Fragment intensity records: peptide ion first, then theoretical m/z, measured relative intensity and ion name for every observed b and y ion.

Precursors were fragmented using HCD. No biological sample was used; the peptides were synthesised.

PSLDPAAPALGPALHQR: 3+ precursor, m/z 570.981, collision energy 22
185.092	110	b2
298.176	60	b3
303.178	30	y2
361.209	290	y6 2+
389.720	210	y7 2+
413.203	430	b4
440.236	70	y3
446.262	90	y8 2+
530.307	370	y10 2+
553.320	30	y4
565.825	90	y11 2+
581.293	40	b6
601.344	30	y12 2+
624.358	20	y5
649.870	999	y13 2+
652.330	260	b7
704.883	30	b15 2+
707.383	230	y14 2+
721.410	270	y6
763.926	250	y15 2+
768.912	20	b16 2+
778.432	300	y7
807.442	160	y16 2+
820.420	210	b9
891.516	70	y8
933.504	60	b10
962.553	20	y9
990.525	90	b11
1059.606	100	y10
1158.615	10	b13

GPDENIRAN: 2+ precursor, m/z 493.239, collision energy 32
133.061	50	y1
155.081	240	b2
270.108	370	b3
360.199	230	y3
464.728	230	y8 2+
473.283	190	y4
587.326	440	y5
716.369	390	y6
831.396	999	y7

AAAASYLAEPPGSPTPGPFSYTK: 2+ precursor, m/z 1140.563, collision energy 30
143.081	20	b2
214.119	80	b3
248.160	30	y2
285.156	70	b4
372.188	40	b5
411.224	30	y3
498.256	40	y4
535.251	90	b6
648.335	140	b7
668.333	20	y13 2+
716.859	170	y14 2+
719.372	80	b8
742.377	70	y6
799.398	20	y7
848.415	70	b9
896.451	470	y8
997.499	20	y9
1094.552	180	y10
1181.584	50	y11
1186.574	20	b13
1238.605	150	y12
1335.658	120	y13
1432.711	999	y14
1561.753	50	y15
1632.790	40	y16

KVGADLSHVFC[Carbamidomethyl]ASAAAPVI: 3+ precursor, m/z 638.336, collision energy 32
132.102	360	y1
228.171	40	b2
231.170	150	y2
328.223	869	y3
356.229	20	b4
399.260	60	y4
404.719	100	b8 2+
454.253	90	b9 2+
471.256	40	b5
527.788	70	b10 2+
584.340	30	b6
607.803	160	b11 2+
643.322	280	b12 2+
665.335	30	y13 2+
671.372	30	b7
686.838	400	b13 2+
722.356	669	b14 2+
757.875	999	b15 2+
779.390	100	y15 2+
793.393	490	b16 2+
808.431	50	b8
841.920	20	b17 2+
891.454	10	b18 2+
907.500	80	b9
1054.568	50	b10

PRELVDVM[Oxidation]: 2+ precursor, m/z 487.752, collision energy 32
166.053	709	y1
254.161	30	b2
265.122	120	y2
355.695	90	b6 2+
380.149	10	y3
383.204	30	b3
496.288	80	b4
595.356	120	b5
710.383	999	b6
809.452	220	b7

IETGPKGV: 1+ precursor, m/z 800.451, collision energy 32
243.134	120	b2
303.203	150	y3
400.255	729	y4
401.203	40	b4
457.277	569	y5
498.256	30	b5
558.325	999	y6
626.351	180	b6
683.372	260	b7
687.367	160	y7

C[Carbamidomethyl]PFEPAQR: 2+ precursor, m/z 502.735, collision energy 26
175.119	60	y1
236.137	60	y4 2+
258.091	110	b2
405.159	210	b3
422.719	420	y7 2+
471.267	999	y4
534.202	190	b4
600.310	280	y5
747.378	460	y6
844.431	100	y7